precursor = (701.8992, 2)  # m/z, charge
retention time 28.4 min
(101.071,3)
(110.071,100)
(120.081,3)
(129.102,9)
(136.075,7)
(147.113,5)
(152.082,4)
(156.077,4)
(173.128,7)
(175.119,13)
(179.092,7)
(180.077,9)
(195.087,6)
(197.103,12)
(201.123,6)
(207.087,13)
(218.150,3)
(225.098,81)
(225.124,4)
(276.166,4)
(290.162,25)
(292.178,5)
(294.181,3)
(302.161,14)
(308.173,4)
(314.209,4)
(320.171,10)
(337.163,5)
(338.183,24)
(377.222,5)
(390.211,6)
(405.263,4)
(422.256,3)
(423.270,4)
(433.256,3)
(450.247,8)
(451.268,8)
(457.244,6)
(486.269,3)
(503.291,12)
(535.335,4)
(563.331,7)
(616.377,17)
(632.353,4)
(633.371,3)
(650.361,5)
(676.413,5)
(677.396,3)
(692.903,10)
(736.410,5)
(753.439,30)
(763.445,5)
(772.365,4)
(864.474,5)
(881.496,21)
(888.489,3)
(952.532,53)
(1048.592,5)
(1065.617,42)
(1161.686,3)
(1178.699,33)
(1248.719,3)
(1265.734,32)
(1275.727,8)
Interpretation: HSIIAQHLLNTR (prob. 0.99)
Molecular formula: C61H103N21O17
Calculated monoisotopic mass: 1401.7841 Da
Error: -0.2 ppm
Bond coverage: 11 of 11
Neutral mass: 1401.784 Da
Peak labels:
- immonium Q, 101.071
- immonium H, 110.071
- internal SI-CO, 173.128
- y1, 175.119
- a2, 197.103
- internal SI, 201.123
- b2-H2O, 207.087
- b2, 225.098
- y2, 276.166
- internal SII, 314.209
- b3-H2O, 320.171
- internal AQH, 337.163
- b3, 338.183
- y6(2+), 377.222
- y3, 390.211
- a4, 423.270
- b4-H2O, 433.256
- internal IAQH, 450.247
- b4, 451.268
- y4-NH3, 486.269
- y4, 503.291
- y5, 616.377
- b6-H2O, 632.353
- y11(2+), 633.371
- b6, 650.361
- y6-NH3, 736.410
- y6, 753.439
- y7-NH3, 864.474
- y7, 881.496
- y8, 952.532
- y9-NH3, 1048.592
- y9, 1065.617
- y10, 1178.699
- y11, 1265.734

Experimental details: Sample conditions: run type: standard. The fragmentation method was HCD. Sample: chemically synthesised peptides.